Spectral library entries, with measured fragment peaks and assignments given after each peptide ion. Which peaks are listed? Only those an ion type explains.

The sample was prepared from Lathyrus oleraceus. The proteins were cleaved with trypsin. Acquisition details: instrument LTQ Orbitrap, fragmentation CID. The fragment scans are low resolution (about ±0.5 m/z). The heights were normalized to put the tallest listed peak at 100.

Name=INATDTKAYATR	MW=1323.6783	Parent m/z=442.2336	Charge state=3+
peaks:
228.1,7.77% "b2"
299.2,3.07% "b3"
347.3,5.15% "y3"
383.2,2.83% "b4-NH3"
405.9,64.26% "y7²⁺"
463.4,15.78% "y8²⁺"
510.3,5.48% "y4"
511.4,1.31% "y4 13C"
514.0,18.93% "y9²⁺"
549.4,100.00% "y10²⁺"
581.3,4.98% "y5"
582.4,1.48% "y5 13C"
597.6,8.70% "y11-H2O²⁺ or y11-NH3²⁺"
606.4,46.66% "y11²⁺"
$$$$
Estimated confidence: 0.99